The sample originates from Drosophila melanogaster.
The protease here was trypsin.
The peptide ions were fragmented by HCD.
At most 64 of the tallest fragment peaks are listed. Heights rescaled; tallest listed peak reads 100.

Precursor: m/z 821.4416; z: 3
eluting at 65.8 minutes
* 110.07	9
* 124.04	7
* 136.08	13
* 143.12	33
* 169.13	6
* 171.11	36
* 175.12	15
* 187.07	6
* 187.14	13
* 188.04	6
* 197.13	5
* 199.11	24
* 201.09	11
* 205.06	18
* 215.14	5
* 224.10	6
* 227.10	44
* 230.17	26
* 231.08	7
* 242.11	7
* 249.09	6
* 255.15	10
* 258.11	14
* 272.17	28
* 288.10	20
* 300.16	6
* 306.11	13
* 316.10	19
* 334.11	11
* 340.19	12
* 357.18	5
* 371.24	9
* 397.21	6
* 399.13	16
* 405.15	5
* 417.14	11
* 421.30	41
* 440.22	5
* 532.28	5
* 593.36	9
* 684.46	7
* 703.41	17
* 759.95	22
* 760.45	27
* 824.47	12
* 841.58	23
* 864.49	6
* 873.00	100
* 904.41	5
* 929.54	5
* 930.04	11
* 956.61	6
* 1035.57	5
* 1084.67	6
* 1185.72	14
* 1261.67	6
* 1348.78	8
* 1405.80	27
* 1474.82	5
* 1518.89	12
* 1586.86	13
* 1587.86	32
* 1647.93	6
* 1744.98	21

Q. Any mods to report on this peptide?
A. Yes, modified as follows: oxidation on M5 and a TMT 6/10/11-plex tag on K16.

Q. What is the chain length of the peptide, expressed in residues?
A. Residues: 20.

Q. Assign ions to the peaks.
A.
136.08: Imm-Y
143.12: a2
169.13: internal-VP-CO
171.11: b2
175.12: y1
187.07: internal-EG
187.14: internal-TL-CO
197.13: internal-VP
199.11: internal-PE-CO
201.09: internal-AE
205.06: internal-GM(ox)
215.14: internal-TL
227.10: internal-PE
230.17: whole tag
231.08: internal-M(ox)T-H2O
249.09: internal-M(ox)T
255.15: y2-NH3
258.11: internal-AEG
272.17: y2
288.10: internal-GM(ox)T-H2O
300.16: b3
306.11: internal-GM(ox)T
316.10: internal-EGM(ox)-H2O
334.11: internal-EGM(ox)
340.19: internal-LPE
357.18: b4
371.24: y3
397.21: internal-PELG
405.15: internal-AEGM(ox)
421.30: y5++
440.22: b5-CH4SO
593.36: y8++
703.41: y10++
759.95: y11++
760.45: y11++ isotope
824.47: y12++
841.58: y5
864.49: y13-NH3++
873.00: y13++
929.54: y14++
956.61: y6
1084.67: y7
1185.72: y8
1348.78: y9
1405.80: y10
1518.89: y11
1647.93: y12
1744.98: y13

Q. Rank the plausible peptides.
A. VAEGM(ox)TLPELGYTQDK(tmt)IVPR
Assignment confidence: 0.99

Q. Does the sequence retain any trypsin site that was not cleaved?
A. Count: 1. Location: after K16.